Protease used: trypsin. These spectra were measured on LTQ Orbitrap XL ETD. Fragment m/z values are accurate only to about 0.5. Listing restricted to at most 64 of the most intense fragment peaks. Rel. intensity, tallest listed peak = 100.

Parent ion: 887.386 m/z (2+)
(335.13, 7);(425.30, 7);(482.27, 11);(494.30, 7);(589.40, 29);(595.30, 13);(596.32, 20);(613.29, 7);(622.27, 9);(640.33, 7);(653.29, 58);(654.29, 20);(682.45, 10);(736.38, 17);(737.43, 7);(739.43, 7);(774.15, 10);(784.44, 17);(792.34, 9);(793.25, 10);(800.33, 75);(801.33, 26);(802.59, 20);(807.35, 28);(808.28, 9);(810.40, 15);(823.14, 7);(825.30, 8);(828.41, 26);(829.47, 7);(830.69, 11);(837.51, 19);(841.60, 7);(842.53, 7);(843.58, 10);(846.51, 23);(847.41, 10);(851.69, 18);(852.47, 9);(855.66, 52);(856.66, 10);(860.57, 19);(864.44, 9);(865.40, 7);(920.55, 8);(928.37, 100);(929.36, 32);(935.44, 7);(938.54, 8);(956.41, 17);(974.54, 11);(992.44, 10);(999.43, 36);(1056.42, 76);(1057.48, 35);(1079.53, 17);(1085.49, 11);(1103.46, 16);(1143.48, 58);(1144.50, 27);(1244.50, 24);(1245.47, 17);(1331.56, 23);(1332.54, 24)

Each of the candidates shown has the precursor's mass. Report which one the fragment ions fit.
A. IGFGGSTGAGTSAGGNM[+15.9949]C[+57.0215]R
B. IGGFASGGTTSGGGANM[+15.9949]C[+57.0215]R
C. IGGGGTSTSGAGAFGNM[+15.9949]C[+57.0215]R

Choose C, IGGGGTSTSGAGAFGNM[+15.9949]C[+57.0215]R.

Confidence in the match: 99%
Peak annotations:
y2	335.13
b6-H2O	425.30
y3	482.27
y4	596.32
b8-H2O	613.29
y5	653.29
y5 isotope	654.29
y6	800.33
y6 isotope	801.33
y17²⁺	802.59
b11-H2O	828.41
b11-H2O isotope	829.47
b11	846.51
b11 isotope	847.41
y8	928.37
y8 isotope	929.36
b13-H2O	956.41
b13	974.54
y9	999.43
y10	1056.42
y10 isotope	1057.48
b14-H2O	1103.46
y11	1143.48
y11 isotope	1144.50
y12	1244.50
y12 isotope	1245.47
y13	1331.56